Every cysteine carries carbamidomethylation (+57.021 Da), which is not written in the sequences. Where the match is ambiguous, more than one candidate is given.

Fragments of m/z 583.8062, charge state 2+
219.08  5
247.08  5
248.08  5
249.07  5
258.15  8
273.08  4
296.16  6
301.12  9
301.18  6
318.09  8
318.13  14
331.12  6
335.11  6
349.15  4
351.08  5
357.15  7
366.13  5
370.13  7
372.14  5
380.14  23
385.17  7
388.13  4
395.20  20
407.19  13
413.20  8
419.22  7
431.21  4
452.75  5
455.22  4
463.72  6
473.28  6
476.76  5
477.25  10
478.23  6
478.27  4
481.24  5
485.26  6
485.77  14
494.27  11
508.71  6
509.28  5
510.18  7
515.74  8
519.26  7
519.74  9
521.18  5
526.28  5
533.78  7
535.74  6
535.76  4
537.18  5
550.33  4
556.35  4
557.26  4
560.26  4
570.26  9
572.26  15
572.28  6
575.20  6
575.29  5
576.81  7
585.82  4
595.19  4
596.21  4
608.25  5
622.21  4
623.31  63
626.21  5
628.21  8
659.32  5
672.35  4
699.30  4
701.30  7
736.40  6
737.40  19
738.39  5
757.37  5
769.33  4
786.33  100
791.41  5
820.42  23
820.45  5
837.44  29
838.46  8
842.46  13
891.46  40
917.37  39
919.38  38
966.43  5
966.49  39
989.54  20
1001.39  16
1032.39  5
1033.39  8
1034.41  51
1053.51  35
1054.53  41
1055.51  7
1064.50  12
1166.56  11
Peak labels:
- 318.13: int(SET)
- 395.20: y3
- 413.20: b4-H2O
- 419.22: y7^2+
- 431.21: b4
- 494.27: y4
- 526.28: b5-H2O
- 575.29: prec-NH3^2+
- 623.31: y5
- 736.40: y6
- 820.42: y7-NH3
- 837.44: y7
- 966.49: y8
- 1053.51: y9
Suggested sequence: ISETLEVYGR
ID confidence: very strong, 99%
Molecular formula: C51H83N13O18
Calculated mass: 1165.5979 Da
Error: -0.0 ppm
Share of listed intensity explained: 24%
Backbone bonds with an ion: 7 of 9
From protein: Vitamin B12 receptor (CCNA_01826, A0A0H3C7I0)
Protein positions: 611-620
Species: Caulobacter vibrioides
Measured neutral mass: 1165.598 Da
Cleavage: one end was not made by the enzyme
Residues whose order the peaks leave open: Y8-R10

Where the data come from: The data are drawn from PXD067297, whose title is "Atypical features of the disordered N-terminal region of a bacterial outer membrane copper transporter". Species sampled: Caulobacter vibrioides NA1000. Experimental condition: strain: NA1000; medium: PYE. Peptides were produced with trypsin as the protease. Instrument: timsTOF Pro.